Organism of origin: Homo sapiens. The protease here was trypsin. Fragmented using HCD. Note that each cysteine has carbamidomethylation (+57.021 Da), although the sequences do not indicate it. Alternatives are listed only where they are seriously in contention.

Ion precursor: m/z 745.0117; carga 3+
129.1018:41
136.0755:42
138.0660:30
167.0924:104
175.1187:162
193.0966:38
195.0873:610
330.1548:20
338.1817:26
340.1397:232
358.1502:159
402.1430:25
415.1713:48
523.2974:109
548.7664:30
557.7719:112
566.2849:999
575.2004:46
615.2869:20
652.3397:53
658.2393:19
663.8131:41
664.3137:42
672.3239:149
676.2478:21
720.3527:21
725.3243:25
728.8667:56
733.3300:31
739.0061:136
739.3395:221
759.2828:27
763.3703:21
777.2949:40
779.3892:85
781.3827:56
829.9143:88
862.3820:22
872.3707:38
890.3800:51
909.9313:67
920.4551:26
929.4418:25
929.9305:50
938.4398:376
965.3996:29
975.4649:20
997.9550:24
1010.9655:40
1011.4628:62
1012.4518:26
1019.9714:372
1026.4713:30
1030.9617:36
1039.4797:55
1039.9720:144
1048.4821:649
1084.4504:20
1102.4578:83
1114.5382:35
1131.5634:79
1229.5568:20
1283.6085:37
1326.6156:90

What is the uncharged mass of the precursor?
2232.013 Da, i.e. (m/z − 1.00728) × 3.

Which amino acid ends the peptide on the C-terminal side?
Arginine (R).

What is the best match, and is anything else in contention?
1. HGYGCTTLPDGHREEGKYR, probability 0.99

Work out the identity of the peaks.
175.12  y1 +R
338.18  y2 +Y
523.30  y4 +GK
652.34  y5 +E
781.38  y6 +E
1131.56  y9 +GHR
566.28  y9(2+)
672.32  y11(2+) +PD
728.87  y12(2+) +L
779.39  y13(2+) +T
829.91  y14(2+) +T
909.93  y15(2+) +C
938.44  y16(2+) +G
1019.97  y17(2+) +Y
1048.48  y18(2+) +G
195.09  b2 +HG
358.15  b3 +Y
415.17  b4 +G
575.20  b5 +C
676.25  b6 +T
777.29  b7 +T
890.38  b8 +L
1102.46  b10 +PD
763.37  y6-18
920.46  y7-17
1114.54  y9-17
557.77  y9-17(2+)
1229.56  y10-17
615.29  y10-17(2+)
1326.62  y11-17
663.81  y11-17(2+)
720.35  y12-17(2+)
929.44  y16-18(2+)
929.93  y16-17(2+)
1010.97  y17-18(2+)
1011.46  y17-17(2+)
1039.48  y18-18(2+)
1039.97  y18-17(2+)
340.14  b3-18
658.24  b6-18
759.28  b7-18
872.37  b8-18
1084.45  b10-18
167.09  a2
330.15  a3
862.38  a8
739.01  prec-18(3+)
739.34  prec-17(3+)
136.08  imm. Y
664.31  y11-17(2+) isotope

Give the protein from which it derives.
Junctophilin-2 (JPH2, Q9BR39), residues 324 to 342.